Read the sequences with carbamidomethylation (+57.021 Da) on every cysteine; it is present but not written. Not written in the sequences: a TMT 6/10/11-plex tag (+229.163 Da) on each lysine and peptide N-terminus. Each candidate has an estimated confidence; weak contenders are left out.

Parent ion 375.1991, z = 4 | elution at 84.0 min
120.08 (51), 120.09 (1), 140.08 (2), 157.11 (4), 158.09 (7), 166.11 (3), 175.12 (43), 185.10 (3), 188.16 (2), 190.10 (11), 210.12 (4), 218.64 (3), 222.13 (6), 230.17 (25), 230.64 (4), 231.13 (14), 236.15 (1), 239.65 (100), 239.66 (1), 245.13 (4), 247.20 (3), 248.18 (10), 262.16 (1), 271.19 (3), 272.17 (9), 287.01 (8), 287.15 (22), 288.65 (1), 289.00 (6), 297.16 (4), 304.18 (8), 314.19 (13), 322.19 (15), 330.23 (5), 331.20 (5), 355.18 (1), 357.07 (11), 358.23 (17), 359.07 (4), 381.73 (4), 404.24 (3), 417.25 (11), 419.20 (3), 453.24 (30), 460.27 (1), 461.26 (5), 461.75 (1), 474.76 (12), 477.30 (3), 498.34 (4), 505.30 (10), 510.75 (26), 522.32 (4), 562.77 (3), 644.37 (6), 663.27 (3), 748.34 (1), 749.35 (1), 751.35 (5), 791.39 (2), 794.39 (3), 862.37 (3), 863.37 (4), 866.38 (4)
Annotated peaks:
* 175.12 = y1 +R
* 166.11 = y2^2 +R
* 239.65 = y3^2 +F
* 297.16 = y4^2 +D
* 419.20 = y6^2 +ED
* 358.23 = b1 +Q
* 505.30 = b2 +F
* 331.20 = b3^2 +R
* 453.24 = b5^2 +ED
* 510.75 = b6^2 +D
* 157.11 = y1-H2O
* 158.09 = y1-NH3
* 314.19 = y2-NH3
* 460.27 = y3-H2O
* 461.26 = y3-NH3
* 231.13 = y3-NH3^2
* 288.65 = y4-NH3^2
* 644.37 = b3-NH3
* 330.23 = a1
* 477.30 = a2
* 304.18 = FR internal
* 120.08 = F immonium
* 230.17 = intact tag
Best hit: QFREDDFRR
P(correct): 99%
Close rivals: none found
PTMs: only the fixed ones
Chemical formula: C62[13C]4H101N20[15N]O19
Precursor mass error: -0.9 ppm
Bond coverage: 7 of 8
Species: Homo sapiens
Neutral mass: 1496.767 Da

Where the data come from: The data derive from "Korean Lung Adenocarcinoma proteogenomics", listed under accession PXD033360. The sample is from Homo sapiens. Experimental condition: material: lung tissue; clinical group: never-smoker lung adenocarcinoma without EGFR or ALK alteration; extract: tryptic peptides, high-pH reversed-phase fraction, global proteome; fraction: 4. Peptides were generated by digestion with trypsin. Instrument: Q Exactive, HCD.